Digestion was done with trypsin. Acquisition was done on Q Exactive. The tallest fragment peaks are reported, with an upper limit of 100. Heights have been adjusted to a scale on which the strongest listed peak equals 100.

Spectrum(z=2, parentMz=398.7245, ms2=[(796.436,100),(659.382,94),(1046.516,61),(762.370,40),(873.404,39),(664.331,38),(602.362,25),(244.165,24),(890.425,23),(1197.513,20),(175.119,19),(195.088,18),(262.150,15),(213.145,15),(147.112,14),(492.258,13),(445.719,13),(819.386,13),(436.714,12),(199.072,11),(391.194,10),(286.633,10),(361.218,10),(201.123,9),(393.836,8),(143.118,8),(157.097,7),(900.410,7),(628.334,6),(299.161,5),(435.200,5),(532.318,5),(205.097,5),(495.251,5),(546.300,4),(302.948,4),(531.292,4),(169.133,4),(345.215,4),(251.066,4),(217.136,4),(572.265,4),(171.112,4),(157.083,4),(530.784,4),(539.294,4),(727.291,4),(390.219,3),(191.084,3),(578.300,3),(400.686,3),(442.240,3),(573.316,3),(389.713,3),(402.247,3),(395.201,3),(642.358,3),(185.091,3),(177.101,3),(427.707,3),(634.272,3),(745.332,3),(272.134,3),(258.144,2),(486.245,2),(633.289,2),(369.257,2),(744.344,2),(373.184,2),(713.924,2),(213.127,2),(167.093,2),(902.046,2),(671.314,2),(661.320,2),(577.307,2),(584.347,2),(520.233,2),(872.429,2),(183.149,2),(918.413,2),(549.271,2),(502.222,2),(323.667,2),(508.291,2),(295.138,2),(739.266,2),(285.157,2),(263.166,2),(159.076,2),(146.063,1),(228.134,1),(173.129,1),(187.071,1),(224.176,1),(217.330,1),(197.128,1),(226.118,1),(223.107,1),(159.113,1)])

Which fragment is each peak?
175.12 y(1) | 402.25 y(3) | 602.36 y(5) | 659.38 y(6) | 195.09 b(2) | 395.20 b(4) | 508.29 b(5) | 272.13 y(2)-NH3 | 584.35 y(5)-H2O | 642.36 y(6)-NH3 | 167.09 a(2) | 258.14 internal GSI

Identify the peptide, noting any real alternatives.
HGSILNR
Confidence in the match: high
Other candidates: none close